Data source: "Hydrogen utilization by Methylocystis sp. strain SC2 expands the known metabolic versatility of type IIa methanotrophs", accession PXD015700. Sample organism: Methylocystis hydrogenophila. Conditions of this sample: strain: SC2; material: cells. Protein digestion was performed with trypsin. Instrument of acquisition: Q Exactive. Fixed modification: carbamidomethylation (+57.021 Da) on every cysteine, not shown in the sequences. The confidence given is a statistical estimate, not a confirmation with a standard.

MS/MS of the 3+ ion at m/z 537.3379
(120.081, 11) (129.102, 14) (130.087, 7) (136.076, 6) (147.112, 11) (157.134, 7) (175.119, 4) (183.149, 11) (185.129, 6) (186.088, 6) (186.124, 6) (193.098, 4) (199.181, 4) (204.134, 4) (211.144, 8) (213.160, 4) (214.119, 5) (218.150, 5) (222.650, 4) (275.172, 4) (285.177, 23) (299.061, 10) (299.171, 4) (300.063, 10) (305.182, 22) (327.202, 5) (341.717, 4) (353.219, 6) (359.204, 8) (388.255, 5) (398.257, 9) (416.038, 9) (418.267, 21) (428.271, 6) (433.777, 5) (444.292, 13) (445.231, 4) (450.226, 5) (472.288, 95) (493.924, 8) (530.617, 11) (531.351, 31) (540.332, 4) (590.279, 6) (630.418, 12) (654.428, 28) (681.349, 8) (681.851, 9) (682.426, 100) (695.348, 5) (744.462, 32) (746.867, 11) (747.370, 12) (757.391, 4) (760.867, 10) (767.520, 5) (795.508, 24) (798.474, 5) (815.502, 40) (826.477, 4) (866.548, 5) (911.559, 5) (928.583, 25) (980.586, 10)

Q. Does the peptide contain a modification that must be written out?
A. No reportable modification.

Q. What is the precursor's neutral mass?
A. Neutral mass: 1608.992 Da; formula: (m/z − 1.00728) × 3.

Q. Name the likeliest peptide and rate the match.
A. RTTIPILANVLLSAK [very high, 99%]

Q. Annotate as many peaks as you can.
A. b6+ at 682.426 | b4+ at 472.288 | y8+ at 815.502 | y7+ at 744.462 | y5+ at 531.351 | a6+ at 654.428 | y9+ at 928.583 | b7+ at 795.508 | b5++ at 285.177 | y3+ at 305.182 | y4+ at 418.267 | y1-H2O+ at 129.102 | a4+ at 444.292 | y6+ at 630.418 | y1+ at 147.112 | internal-IP-CO at 183.149 | b9+ at 980.586 | b7++ at 398.257 | b3+ at 359.204 | internal-IP at 211.144 | y1-NH3+ at 130.087 | internal-LA-CO at 157.134 | internal-AN at 186.088 | internal-LA at 185.129 | internal-NV-CO at 186.124 | y8-NH3+ at 798.474 | y2+ at 218.150 | internal-NV at 214.119 | y9-NH3+ at 911.559 | a7+ at 767.520 | internal-NVL at 327.202 | b8+ at 866.548 | b8++ at 433.777 | internal-LAN at 299.171 | internal-VL at 213.160 | b6++ at 341.717 | b10++ at 540.332